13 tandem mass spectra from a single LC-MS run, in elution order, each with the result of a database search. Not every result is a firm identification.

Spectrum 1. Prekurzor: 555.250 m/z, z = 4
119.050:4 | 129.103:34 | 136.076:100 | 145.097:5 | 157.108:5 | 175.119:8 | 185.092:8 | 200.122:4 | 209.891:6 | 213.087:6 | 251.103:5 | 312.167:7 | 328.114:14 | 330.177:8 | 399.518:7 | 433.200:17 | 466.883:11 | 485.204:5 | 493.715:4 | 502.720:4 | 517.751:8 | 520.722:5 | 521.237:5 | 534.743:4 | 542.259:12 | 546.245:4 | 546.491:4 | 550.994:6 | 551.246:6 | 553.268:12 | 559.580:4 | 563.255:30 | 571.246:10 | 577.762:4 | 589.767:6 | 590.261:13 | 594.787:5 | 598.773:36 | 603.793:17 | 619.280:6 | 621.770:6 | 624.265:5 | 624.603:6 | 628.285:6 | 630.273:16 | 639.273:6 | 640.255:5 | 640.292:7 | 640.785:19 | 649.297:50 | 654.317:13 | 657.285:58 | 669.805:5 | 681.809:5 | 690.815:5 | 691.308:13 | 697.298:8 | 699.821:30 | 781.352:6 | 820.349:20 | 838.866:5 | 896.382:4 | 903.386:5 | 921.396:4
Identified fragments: 175.119: y1+ +R; 534.743: y8++; 563.255: y9++ +G; 598.773: y10++ +A; 399.518: y10+++; 649.297: y11++ +T; 433.200: y11+++; 699.821: y12++ +T; 466.883: y12+++; 781.352: y13++ +Y; 521.237: y13+++; 838.866: y14++ +D; 559.580: y14+++; 896.382: y15++ +D; 630.273: y16+++ +P; 697.298: y19+++ +GGS; 330.177: b4+; 542.259: b6+ +PD; 657.285: b7+ +D; 820.349: b8+ +Y; 921.396: b9+ +T; 157.108: y1-H2O+; 589.767: y10-H2O++; 590.261: y10-NH3++; 640.292: y11-H2O++; 640.785: y11-NH3++; 690.815: y12-H2O++; 691.308: y12-NH3++; 312.167: b4-H2O+; 639.273: b7-H2O+; 640.255: b7-NH3+; 903.386: b9-H2O+; 502.720: b10-H2O++; 550.994: p-NH3++++; 185.092: internal SP; 213.087: internal PD; 328.114: internal PDD; 136.076: Imm-Y; 551.246: p-NH3++++ M+1
Plausible peptides: {"KGGSPDDYTTAGSC(cam)SRC(cam)RSR": 0.99}

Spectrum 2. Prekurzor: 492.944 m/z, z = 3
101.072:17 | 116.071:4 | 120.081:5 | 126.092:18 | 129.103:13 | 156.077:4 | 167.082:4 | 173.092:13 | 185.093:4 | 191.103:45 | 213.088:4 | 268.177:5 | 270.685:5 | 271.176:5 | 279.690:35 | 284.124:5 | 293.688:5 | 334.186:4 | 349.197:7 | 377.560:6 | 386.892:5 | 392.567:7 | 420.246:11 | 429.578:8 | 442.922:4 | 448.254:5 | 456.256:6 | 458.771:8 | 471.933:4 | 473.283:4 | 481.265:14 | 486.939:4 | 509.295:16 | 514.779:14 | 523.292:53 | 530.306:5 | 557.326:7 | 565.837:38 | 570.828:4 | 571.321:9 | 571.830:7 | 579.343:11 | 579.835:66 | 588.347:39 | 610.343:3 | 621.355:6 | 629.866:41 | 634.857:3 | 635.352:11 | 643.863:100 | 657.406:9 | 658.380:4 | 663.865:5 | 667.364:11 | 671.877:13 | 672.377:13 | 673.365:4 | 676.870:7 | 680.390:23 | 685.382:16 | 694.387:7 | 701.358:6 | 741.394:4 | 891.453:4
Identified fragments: 191.103: y2+ +TA; 891.453: y8+; 473.283: b4+; 293.688: b5++ +I; 458.771: b8++ +SSR; 523.292: b9++ +E; 579.835: b10++ +I; 643.863: b11++ +Q; 694.387: b12++ +T; 173.092: y2-H2O+; 268.177: b2-NH3+; 456.256: b4-NH3+; 514.779: b9-NH3++; 570.828: b10-H2O++; 571.321: b10-NH3++; 634.857: b11-H2O++; 635.352: b11-NH3++; 685.382: b12-H2O++; 486.939: p-H2O+++; 101.072: Imm-Q
Plausible peptides: {"KRSTISSREIQTA": 0.99}

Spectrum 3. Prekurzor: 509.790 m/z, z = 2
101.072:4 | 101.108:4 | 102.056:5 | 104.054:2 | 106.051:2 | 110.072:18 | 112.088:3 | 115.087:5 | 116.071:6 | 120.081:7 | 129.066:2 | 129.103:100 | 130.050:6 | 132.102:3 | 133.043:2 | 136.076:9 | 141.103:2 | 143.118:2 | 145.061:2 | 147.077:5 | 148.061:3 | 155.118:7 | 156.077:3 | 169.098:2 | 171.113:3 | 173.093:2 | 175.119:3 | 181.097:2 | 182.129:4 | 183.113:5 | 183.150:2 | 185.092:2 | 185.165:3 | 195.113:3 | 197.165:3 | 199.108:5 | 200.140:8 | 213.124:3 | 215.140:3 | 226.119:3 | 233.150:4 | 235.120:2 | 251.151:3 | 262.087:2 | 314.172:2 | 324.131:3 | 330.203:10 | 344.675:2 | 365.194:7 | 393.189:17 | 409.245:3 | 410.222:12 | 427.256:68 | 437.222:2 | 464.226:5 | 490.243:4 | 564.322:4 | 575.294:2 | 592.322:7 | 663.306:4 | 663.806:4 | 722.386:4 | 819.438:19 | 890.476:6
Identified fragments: 132.102: y1+ +L; 233.150: y2+ +T; 330.203: y3+ +P; 427.256: y4+ +P; 722.386: y7+ +SAH; 819.438: y8+ +P; 410.222: y8++; 890.476: y9+ +A; 200.140: b2+ +KA; 592.322: b6+; 215.140: y2-H2O+; 409.245: y4-H2O+; 182.129: b2-H2O+; 183.113: b2-NH3+; 575.294: b6-NH3+; 101.108: a1+; 141.103: internal AP-CO; 169.098: internal AP; 171.113: internal PT-CO; 181.097: internal PT-H2O; 185.092: internal PS; 195.113: internal PP; 199.108: internal PT; 235.120: internal HP; 393.189: internal PSAH; 490.243: internal PSAHP; 110.072: Imm-H
Plausible peptides: {"KAPSAHPPTL": 0.99}

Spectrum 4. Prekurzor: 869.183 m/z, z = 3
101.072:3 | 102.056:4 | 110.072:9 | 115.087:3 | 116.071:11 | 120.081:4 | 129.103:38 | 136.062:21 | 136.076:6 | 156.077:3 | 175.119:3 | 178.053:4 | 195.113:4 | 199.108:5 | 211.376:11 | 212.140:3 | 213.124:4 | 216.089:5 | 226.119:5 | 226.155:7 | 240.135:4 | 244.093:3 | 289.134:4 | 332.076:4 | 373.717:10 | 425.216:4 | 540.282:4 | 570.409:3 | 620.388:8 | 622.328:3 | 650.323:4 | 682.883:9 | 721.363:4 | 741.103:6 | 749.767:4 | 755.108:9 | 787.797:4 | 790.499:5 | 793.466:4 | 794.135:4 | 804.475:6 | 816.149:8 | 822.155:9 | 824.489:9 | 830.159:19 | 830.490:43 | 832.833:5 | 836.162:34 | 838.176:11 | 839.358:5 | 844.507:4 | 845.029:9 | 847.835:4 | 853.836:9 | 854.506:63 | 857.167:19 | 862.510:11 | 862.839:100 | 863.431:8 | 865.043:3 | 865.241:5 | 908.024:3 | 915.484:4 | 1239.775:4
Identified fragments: 116.071: y1+ +P; 790.499: y7+; 1239.775: y11+; 620.388: y11++; 845.029: y15++; 289.134: b2+ +KC(cam); 915.484: b9+; 682.883: b13++; 226.155: y2-H2O+; 862.510: p-H2O+++; 862.839: p-NH3+++
Plausible peptides: {"KC(cam)VGTGGVRPPVRPPVRPPVRPKP as its M+2 isotope": 0.60}

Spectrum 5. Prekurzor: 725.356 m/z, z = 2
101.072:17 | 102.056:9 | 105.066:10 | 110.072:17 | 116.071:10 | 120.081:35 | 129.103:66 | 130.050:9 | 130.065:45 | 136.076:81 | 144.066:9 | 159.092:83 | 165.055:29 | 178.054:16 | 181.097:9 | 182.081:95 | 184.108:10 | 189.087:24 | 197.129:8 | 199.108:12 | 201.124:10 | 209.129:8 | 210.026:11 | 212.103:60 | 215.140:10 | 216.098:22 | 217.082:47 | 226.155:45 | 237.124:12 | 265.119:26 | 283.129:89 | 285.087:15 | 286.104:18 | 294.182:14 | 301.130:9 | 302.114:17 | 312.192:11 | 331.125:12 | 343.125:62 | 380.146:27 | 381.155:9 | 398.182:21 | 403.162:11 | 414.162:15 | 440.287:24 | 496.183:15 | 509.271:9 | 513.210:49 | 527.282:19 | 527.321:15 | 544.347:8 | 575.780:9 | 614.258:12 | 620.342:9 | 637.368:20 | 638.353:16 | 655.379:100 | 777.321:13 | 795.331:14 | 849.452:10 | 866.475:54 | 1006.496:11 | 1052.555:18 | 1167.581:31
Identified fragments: 182.081: y1+ +Y; 283.129: y2+ +T; 795.331: y6+; 226.155: b2+ +KP; 440.287: b4+ +TL; 527.321: b5+ +S; 655.379: b6+ +Q; 866.475: b8+ +PN; 1052.555: b9+ +W; 1167.581: b10+ +D; 265.119: y2-H2O+; 380.146: y3-H2O+; 777.321: y6-H2O+; 209.129: b2-NH3+; 637.368: b6-H2O+; 638.353: b6-NH3+; 849.452: b8-NH3+; 575.780: b10-NH3++; 181.097: internal PT-H2O; 184.108: internal PN-CO; 189.087: internal DT-CO; 197.129: internal TL-H2O; 199.108: internal PT; 201.124: internal LS; 212.103: internal PN; 215.140: internal TL; 216.098: internal SQ; 217.082: internal DT; 294.182: internal PTL-H2O; 301.130: internal NW; 302.114: internal WD; 312.192: internal PTL; 398.182: internal PNW; 403.162: internal WDT; 513.210: internal PNWD; 527.282: internal PTLSQ; 614.258: internal PNWDT; 101.072: Imm-Q; 136.076: Imm-Y; 159.092: Imm-W
Plausible peptides: {"KPTLSQPNWDTY": 0.99}

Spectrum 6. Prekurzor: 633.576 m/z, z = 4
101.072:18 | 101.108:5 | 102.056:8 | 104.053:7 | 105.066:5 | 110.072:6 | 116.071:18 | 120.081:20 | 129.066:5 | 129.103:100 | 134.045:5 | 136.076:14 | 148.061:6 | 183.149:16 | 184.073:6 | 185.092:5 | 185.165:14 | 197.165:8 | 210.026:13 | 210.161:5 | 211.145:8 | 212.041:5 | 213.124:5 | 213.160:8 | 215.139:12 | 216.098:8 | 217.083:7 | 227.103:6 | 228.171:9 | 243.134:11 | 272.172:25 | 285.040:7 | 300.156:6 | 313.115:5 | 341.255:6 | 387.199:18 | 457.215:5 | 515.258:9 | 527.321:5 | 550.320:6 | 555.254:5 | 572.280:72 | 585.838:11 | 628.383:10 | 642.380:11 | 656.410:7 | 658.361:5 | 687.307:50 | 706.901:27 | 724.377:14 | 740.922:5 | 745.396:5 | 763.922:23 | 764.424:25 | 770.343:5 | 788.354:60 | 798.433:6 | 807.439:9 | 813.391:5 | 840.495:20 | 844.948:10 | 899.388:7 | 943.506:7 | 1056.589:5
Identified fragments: 116.071: y1+ +P; 272.172: y2+ +R; 387.199: y3+ +D; 515.258: y4+ +Q; 572.280: y5+ +G; 687.307: y6+ +D; 788.354: y7+ +T; 228.171: b2+ +KV; 341.255: b3+ +L; 527.321: b5+ +EG; 658.361: b6+ +M; 745.396: b7+ +S; 550.320: b10++ +VVR; 585.838: b11++ +A; 642.380: b12++ +I; 706.901: b13++ +E; 763.922: b14++ +N; 807.439: b15++ +S; 555.254: y5-NH3+; 770.343: y7-H2O+; 899.388: y8-NH3+; 210.161: b2-H2O+; 211.145: b2-NH3+; 798.433: b15-H2O++; 101.108: a1+; 185.165: internal VL-CO; 213.160: internal VL; 215.139: internal LE-CO; 216.098: internal SQ; 217.083: internal TD; 243.134: internal LE; 300.156: internal LEG; 457.215: internal GQDR; 101.072: Imm-Q; 102.056: Imm-E; 104.053: Imm-M; 764.424: b14++ M+1
Plausible peptides: {"KVLEGMSVVRAIENSQTDGQDRP as its M+2 isotope": 0.99}

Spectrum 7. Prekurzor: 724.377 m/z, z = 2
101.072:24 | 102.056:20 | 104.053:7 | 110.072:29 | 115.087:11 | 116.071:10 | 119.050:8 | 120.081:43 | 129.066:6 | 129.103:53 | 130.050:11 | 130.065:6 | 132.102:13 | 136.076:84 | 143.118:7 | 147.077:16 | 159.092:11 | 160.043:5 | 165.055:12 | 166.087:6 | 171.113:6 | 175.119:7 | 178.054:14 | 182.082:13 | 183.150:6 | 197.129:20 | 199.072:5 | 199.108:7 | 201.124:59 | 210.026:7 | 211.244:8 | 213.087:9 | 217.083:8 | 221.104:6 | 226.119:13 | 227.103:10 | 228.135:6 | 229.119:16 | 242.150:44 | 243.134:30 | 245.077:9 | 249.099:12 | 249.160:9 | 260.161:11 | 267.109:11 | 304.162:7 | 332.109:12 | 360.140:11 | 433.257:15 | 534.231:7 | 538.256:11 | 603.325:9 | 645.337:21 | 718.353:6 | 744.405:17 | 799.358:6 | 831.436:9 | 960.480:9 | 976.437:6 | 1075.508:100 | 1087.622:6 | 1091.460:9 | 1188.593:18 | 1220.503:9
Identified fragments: 132.102: y1+ +I; 260.161: y2+ +Q; 433.257: b3+ +YLR; 645.337: b5+ +PD; 744.405: b6+ +V; 831.436: b7+ +S; 960.480: b8+ +E; 1075.508: b9+ +D; 538.256: b9++; 1188.593: b10+ +L; 242.150: y2-H2O+; 243.134: y2-NH3+; 249.160: a2+; 332.109: internal SED; 101.072: Imm-Q; 102.056: Imm-E; 136.076: Imm-Y
Plausible peptides: {"YLRPDVSEDLQI": 0.99}

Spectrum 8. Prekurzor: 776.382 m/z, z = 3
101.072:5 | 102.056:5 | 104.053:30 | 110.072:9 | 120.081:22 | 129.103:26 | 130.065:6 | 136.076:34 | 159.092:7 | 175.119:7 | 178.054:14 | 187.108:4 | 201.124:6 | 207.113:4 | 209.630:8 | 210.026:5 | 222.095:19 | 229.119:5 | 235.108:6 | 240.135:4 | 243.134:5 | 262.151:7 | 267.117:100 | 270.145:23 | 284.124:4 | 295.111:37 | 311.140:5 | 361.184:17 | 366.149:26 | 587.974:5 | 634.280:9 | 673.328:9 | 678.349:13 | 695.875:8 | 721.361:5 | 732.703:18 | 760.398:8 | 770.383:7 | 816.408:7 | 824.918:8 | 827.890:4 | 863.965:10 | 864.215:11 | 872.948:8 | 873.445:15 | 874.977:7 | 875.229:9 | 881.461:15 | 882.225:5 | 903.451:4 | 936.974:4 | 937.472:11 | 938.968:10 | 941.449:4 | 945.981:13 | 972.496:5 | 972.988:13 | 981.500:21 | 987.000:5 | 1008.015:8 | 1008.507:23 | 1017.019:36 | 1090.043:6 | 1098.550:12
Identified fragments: 175.119: y1+ +R; 262.151: y2+ +S; 209.630: y3++ +R; 721.361: y6+ +SSE; 361.184: y6++; 695.875: y12++; 760.398: y13++ +E; 824.918: y14++ +E; 881.461: y15++ +L; 945.981: y16++ +E; 981.500: y17++ +A; 1017.019: y18++ +A; 678.349: y18+++; 1098.550: y19++ +Y; 732.703: y19+++; 295.111: b2+ +MY; 366.149: b3+ +A; 816.408: y14-NH3++; 872.948: y15-NH3++; 936.974: y16-H2O++; 937.472: y16-NH3++; 972.496: y17-H2O++; 972.988: y17-NH3++; 1008.015: y18-H2O++; 1008.507: y18-NH3++; 1090.043: y19-NH3++; 267.117: a2+; 770.383: p-H2O+++; 201.124: internal SL; 207.113: internal YA-CO; 235.108: internal YA; 243.134: internal EL; 102.056: Imm-E; 104.053: Imm-M; 136.076: Imm-Y; 873.445: y15-NH3++ M+1
Plausible peptides: {"MYAAELEELRASLESSERSR": 0.99}

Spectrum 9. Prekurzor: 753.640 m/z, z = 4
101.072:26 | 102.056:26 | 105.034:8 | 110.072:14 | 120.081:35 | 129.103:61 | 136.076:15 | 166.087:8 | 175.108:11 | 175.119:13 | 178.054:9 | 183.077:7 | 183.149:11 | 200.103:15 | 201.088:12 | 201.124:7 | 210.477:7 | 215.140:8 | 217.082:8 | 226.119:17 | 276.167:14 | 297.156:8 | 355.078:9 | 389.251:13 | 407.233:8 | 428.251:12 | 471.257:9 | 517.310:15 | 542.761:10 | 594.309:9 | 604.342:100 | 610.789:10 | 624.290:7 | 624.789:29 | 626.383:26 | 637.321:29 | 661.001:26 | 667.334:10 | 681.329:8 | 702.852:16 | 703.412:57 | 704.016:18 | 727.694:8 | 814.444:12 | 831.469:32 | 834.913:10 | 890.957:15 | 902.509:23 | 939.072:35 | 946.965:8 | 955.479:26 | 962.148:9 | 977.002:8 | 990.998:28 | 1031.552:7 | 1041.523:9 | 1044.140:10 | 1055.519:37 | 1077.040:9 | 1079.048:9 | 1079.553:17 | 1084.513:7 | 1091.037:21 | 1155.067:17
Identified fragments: 175.119: y1+ +R; 276.167: y2+ +T; 389.251: y3+ +L; 517.310: y4+ +Q; 604.342: y5+ +S; 703.412: y6+ +V; 831.469: y7+ +Q; 902.509: y8+ +A; 1031.552: y9+ +E; 1079.048: y20++; 1084.513: b10+; 542.761: b10++; 890.957: b16++; 594.309: b16+++; 955.479: b17++ +E; 637.321: b17+++; 990.998: b18++ +A; 661.001: b18+++; 1055.519: b19++ +E; 704.016: b19+++; 1091.037: b20++ +A; 727.694: b20+++; 1155.067: b21++ +Q; 814.444: y7-NH3+; 407.233: y7-H2O++; 226.119: b2-NH3+; 946.965: b17-NH3++; 183.077: internal EA-H2O; 200.103: internal AQ; 201.088: internal EA; 215.140: internal LT; 428.251: internal VSQL; 101.072: Imm-Q; 102.056: Imm-E; 1079.553: y20++ M+1
Plausible peptides: {"KNRAQQEGGDLGRQLEEAEAQVSQLTR": 0.99}

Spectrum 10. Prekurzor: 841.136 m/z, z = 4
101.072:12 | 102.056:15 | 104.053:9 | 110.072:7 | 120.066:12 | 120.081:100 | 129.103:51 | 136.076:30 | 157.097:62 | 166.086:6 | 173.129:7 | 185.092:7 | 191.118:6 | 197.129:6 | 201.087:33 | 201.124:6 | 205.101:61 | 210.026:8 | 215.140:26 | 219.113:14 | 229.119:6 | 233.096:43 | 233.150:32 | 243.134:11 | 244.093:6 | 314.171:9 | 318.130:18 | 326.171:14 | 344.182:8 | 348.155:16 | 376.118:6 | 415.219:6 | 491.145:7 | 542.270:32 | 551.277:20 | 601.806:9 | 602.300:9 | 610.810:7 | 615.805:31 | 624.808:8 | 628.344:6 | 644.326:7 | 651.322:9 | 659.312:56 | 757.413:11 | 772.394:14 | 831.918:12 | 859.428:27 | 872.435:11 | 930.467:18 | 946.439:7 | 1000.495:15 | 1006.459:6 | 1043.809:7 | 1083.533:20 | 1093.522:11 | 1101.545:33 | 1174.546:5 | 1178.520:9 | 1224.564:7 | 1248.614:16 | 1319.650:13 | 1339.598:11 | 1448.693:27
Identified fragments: 318.130: y3+ +PSD; 659.312: y6+ +GRQ; 772.394: y7+ +L; 859.428: y8+ +S; 930.467: y9+ +A; 1093.522: y10+ +Y; 1224.564: y11+ +M; 1339.598: y12+ +D; 1043.809: y27+++; 233.096: b2+ +TM; 1178.520: b10+; 205.101: a2+; 376.118: internal DME; 491.145: internal DMED; 101.072: Imm-Q; 102.056: Imm-E; 104.053: Imm-M; 120.081: Imm-F; 136.076: Imm-Y
Plausible peptides: {"TMIDQNRDGFIDMEDLKDMYASLGRQPSD": 0.90}

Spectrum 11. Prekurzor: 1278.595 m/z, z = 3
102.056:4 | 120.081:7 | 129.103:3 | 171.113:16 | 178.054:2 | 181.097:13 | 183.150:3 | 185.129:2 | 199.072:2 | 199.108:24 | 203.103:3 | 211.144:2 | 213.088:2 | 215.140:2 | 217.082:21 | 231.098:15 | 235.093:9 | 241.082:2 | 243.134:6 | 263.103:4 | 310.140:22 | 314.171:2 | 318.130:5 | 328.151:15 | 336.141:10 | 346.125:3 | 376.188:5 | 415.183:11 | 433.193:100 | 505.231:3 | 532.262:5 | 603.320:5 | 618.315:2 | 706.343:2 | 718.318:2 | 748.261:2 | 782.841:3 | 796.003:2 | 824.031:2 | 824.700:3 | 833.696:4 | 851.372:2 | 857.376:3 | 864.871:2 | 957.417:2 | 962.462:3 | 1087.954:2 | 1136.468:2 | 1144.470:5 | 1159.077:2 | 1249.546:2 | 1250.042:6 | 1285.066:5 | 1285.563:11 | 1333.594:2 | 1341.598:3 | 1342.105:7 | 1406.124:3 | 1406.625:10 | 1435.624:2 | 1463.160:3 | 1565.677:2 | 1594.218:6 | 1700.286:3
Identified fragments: 235.093: y2+ +ES; 336.141: y3+ +T; 433.193: y4+ +P; 532.262: y5+ +V; 706.343: b5+; 962.462: b7+ +QQ; 1435.624: b11+; 718.318: b11++; 782.841: b12++ +E; 957.417: b15++ +YGQ(deam); 1087.954: b17++ +TC(cam); 1250.042: b21++; 1285.563: b22++ +A; 1342.105: b23++ +I; 1406.625: b24++ +E; 1463.160: b25++ +I; 1594.218: b27++ +FD; 1700.286: b29++ +LV; 217.082: y2-H2O+; 318.130: y3-H2O+; 415.183: y4-H2O+; 1136.468: b19-NH3++; 1333.594: b23-NH3++; 171.113: internal PT-CO; 181.097: internal PT-H2O; 183.150: internal PL-CO; 185.129: internal LA; 199.108: internal PT; 203.103: internal Q(deam)T-CO; 211.144: internal PL; 213.088: internal Q(deam)T-H2O; 215.140: internal IE-CO; 231.098: internal Q(deam)T; 243.134: internal IE; 263.103: internal FD; 310.140: internal PTE-H2O; 314.171: internal AIE; 328.151: internal PTE; 376.188: internal IFD; 505.231: internal EIFD; 102.056: Imm-E; 120.081: Imm-F
Plausible peptides: {"KRFC(cam)NQQC(cam)QNAEYGQ(deam)TC(cam)GGPLAIEIFDLVPTES as its M+2 isotope": 0.55, "KRFC(cam)NQQC(cam)QNAEYGQTC(cam)GGPLAIEIFDLVPTES as its M+3 isotope": 0.20, "KRFC(cam)NQQC(cam)QN(deam)AEYGQTC(cam)GGPLAIEIFDLVPTES as its M+2 isotope": 0.10}
A deamidated peptide is hard to tell from a heavier isotope of the unmodified one.

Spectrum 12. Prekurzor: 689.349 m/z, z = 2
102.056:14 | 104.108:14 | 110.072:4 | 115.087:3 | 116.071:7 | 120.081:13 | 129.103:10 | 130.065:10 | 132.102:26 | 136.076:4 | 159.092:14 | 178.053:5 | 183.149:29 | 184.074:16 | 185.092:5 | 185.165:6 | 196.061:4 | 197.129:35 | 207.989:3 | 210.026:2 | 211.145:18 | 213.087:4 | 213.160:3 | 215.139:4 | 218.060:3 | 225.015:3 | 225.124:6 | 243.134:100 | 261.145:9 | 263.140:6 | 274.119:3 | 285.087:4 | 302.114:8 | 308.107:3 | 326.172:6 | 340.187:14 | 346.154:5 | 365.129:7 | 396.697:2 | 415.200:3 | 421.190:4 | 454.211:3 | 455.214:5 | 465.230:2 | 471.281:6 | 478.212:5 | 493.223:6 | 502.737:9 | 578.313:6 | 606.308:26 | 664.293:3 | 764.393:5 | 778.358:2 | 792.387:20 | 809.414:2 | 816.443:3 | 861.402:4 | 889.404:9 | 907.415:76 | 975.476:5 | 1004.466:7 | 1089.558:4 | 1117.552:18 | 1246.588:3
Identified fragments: 132.102: y1+ +L; 261.145: y2+ +E; 471.281: y4+ +PI; 346.154: b3+ +KGC(cam); 493.223: b4+ +F; 606.308: b5+ +L; 792.387: b6+ +W; 396.697: b6++; 907.415: b7+ +D; 454.211: b7++; 1004.466: b8+ +P; 502.737: b8++; 1117.552: b9+ +I; 1246.588: b10+ +E; 243.134: y2-H2O+; 889.404: b7-H2O+; 465.230: a4+; 578.313: a5+; 764.393: a6+; 1089.558: a9+; 183.149: internal PI-CO; 185.092: internal DP-CO; 211.145: internal PI; 213.087: internal DP; 218.060: internal GC(cam); 274.119: internal WD-CO; 302.114: internal WD; 308.107: internal C(cam)F; 326.172: internal DPI; 340.187: internal PIE; 365.129: internal GC(cam)F; 415.200: internal LWD; 421.190: internal C(cam)FL; 455.214: internal DPIE; 478.212: internal GC(cam)FL; 102.056: Imm-E; 120.081: Imm-F; 159.092: Imm-W
Plausible peptides: {"KGC(cam)FLWDPIEL": 0.99}

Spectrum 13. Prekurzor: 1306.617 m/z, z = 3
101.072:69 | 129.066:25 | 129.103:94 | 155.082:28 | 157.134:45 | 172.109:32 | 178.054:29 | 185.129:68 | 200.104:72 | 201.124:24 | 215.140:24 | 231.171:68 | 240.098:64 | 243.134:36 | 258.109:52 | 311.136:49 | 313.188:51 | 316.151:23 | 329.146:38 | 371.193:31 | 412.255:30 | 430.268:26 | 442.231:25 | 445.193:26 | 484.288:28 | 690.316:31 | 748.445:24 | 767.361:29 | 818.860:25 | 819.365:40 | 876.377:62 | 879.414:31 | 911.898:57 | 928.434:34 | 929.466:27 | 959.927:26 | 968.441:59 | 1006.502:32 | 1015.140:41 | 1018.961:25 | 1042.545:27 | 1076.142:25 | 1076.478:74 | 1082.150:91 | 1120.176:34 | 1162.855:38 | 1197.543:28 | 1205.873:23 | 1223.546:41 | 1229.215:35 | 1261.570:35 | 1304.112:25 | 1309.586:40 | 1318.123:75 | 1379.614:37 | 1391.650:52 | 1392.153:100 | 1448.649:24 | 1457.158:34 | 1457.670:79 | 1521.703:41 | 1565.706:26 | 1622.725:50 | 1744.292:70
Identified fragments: 231.171: y2+ +LV; 430.268: y4+ +QA; 484.288: b4+; 1006.502: b8+; 1379.614: b11+ +EED; 690.316: b11++; 818.860: b13++ +QE; 876.377: b14++ +D; 911.898: b15++ +A; 968.441: b16++ +L; 1018.961: b17++ +T; 1261.570: b21++; 1318.123: b22++ +L; 1391.650: b23++ +F; 1457.158: b24++ +M; 1521.703: b25++ +E; 1622.725: b27++ +SD; 412.255: y4-H2O+; 959.927: b16-NH3++; 1309.586: b22-NH3++; 1448.649: b24-NH3++; 311.136: internal EQA-H2O; 313.188: internal QAL; 316.151: internal SDL; 329.146: internal EQA; 371.193: internal LEQ; 442.231: internal LEQA; 445.193: internal ESDL; 101.072: Imm-Q; 819.365: b13++ M+1; 1392.153: b23++ M+1; 1457.670: b24++ M+1
Plausible peptides: {"KQQVQQHEEEDQEDALTEARELFMESDLEQALV as its M+2 isotope": 0.99}

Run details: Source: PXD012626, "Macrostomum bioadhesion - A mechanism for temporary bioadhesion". Species: Macrostomum lignano. The sample: strain: DV1; material: tail tissue; extract: deglycosylated. Peptides were produced with Lys-N as the protease. The spectra come from Q Exactive, and fragmentation was by HCD.